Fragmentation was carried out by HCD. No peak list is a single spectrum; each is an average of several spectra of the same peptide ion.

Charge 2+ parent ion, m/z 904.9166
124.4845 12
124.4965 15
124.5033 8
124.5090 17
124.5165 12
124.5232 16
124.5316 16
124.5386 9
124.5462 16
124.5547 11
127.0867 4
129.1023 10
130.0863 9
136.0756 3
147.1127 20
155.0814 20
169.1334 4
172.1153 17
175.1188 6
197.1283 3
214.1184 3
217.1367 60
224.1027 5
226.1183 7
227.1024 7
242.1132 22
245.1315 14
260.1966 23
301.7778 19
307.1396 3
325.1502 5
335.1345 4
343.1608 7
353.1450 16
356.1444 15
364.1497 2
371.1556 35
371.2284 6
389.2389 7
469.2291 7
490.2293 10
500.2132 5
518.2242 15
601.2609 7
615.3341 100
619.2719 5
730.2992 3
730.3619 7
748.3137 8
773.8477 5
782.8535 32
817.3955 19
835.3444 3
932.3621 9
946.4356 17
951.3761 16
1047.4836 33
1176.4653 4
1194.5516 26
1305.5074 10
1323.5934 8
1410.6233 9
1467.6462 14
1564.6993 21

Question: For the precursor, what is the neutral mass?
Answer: Using (m/z − 1.00728) × 2, the mass is 1807.819 Da.

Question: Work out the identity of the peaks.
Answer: y1 +K at 147.1127; y2 +I at 260.1966; y3 +E at 389.2389; y5 +PE at 615.3341; y6 +D at 730.3619; y7 +S at 817.3955; y8 +E at 946.4356; y9 +T at 1047.4836; y10 +F at 1194.5516; y11 +E at 1323.5934; y12 +S at 1410.6233; y13 +G at 1467.6462; y14 +P at 1564.6993; y14(2+) at 782.8535; b2 +ML at 245.1315; y1-H2O at 129.1023; y1-NH3 at 130.0863; y3-H2O at 371.2284; y14-H2O(2+) at 773.8477; a2 at 217.1367; internal-PG-CO at 127.0867; internal-PG at 155.0814; internal-PGS-H2O at 224.1027; internal-PE at 227.1024; internal-PGS at 242.1132; internal-PEE at 356.1444; internal-SEF at 364.1497; internal-PGSE at 371.1556; internal-PEEI at 469.2291; internal-PGSEF at 518.2242; internal-PGSEFT at 619.2719

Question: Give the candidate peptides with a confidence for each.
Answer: MLPGSEFTESDPEEIK [99%]

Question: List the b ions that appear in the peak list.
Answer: b2.

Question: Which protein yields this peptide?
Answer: Uncharacterized protein YciO (yciO, P0AFR4), residues 146 to 161.

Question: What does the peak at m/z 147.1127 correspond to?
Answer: It is y1 at m/z 147.1127: the last residue (K), charge 1+.

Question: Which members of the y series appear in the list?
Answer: y1, y2, y3, y5, y6, y7, y8, y9, y10, y11, y12, y13 and y14.